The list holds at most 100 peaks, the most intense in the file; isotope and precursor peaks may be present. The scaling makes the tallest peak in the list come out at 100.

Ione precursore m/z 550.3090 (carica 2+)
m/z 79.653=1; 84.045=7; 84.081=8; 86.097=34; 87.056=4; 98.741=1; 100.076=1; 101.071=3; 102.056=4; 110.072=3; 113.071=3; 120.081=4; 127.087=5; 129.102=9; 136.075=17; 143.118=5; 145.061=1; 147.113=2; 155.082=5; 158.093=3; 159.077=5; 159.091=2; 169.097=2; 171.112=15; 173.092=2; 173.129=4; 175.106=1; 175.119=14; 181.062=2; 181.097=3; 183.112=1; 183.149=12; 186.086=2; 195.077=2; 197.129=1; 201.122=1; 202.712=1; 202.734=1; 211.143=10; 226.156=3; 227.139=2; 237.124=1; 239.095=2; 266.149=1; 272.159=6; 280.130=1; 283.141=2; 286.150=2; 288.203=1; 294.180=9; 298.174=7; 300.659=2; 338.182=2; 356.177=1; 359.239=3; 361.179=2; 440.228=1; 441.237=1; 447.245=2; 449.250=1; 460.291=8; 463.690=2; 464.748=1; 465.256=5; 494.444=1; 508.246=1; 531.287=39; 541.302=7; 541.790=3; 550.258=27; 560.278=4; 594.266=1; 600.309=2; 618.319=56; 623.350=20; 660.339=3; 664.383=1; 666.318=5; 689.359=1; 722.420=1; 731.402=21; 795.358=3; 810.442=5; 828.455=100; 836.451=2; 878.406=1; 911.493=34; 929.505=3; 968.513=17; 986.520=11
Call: IGTPLSPSATR
Probability: 99%
Mass error: +0.1 ppm
Bond coverage: 7 of 10
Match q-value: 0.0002
Observed mass: 1098.603 Da
Residues whose order the peaks leave open: P7-T10
Annotation: 86.097 imm. L/I, 143.118 a2, 155.082 AT-H2O internal, 158.093 y1-NH3, 159.077 GT internal, 171.112 b2, 173.092 AT internal, 173.129 LS-CO internal, 175.119 y1, 183.112 LS-H2O internal, 183.149 PL-CO internal, 201.122 LS internal, 211.143 PL internal, 266.149 y5²⁺, 272.159 b3, 298.174 PLS internal, 300.659 y6-H2O²⁺, 465.256 y9²⁺, 531.287 y5, 541.302 parent-H2O²⁺, 541.790 parent-NH3²⁺, 600.309 y6-H2O, 618.319 y6, 731.402 y7, 810.442 y8-H2O, 828.455 y8, 911.493 y9-H2O, 929.505 y9, 968.513 y10-H2O, 986.520 y10

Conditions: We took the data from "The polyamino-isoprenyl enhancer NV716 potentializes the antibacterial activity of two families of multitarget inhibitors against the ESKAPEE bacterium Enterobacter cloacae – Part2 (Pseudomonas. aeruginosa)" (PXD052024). Source organism: Pseudomonas aeruginosa BWHPSA046. Sample details: strain: PAO1; material: total cell lysate; extract: streptavidin enrichment of desthiobiotin-clicked proteins. Enzyme: trypsin. Spectrometer: Q Exactive Plus. Where isotope peaks gave a fragment's charge, it was converted to its singly charged m/z.